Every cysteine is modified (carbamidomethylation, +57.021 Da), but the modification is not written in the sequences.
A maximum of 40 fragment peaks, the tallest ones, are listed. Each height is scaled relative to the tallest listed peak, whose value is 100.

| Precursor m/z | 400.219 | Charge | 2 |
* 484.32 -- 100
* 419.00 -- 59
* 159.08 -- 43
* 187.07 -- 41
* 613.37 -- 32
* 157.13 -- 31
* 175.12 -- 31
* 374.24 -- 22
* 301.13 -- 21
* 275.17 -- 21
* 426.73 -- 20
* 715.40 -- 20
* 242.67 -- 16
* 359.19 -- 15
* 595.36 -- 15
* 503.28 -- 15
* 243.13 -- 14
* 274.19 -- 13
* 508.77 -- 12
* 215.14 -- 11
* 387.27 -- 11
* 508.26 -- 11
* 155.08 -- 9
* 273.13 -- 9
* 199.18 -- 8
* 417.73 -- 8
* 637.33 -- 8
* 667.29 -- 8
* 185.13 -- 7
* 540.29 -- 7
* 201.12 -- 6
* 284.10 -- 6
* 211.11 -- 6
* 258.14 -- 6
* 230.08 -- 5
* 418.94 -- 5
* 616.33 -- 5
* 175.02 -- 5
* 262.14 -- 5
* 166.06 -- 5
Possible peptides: {"GEEPLVR": "99%"}
Modifications: none
Chemical formula: C34H58N10O12
Matched intensity: 44%
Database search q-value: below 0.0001
Source protein: Hemolysin (hly3, O66507)
Residues: 322-328
Organism: Aquifex aeolicus
Measured neutral mass: 798.423 Da
Fragment matches: y1+ 175.12; y2+ 274.19; y3+ 387.27; y4+ 484.32; y4++ 242.67; y5+ 613.37; b2+ 187.07; y5-H2O+ 595.36; a2+ 159.08

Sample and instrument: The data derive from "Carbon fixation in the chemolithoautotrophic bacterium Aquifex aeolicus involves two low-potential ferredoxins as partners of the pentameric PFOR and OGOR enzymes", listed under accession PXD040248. The biological source of the sample is Aquifex aeolicus. Experimental condition: strain: VF5; material: cells; medium: SME mineral medium with thiosulfate under H2/CO2; time: late exponential phase; extract: total protein extract (5% SDS), S-Trap digestion. Enzyme used for proteolysis: trypsin. Instrument: Q Exactive; fragmentation: HCD.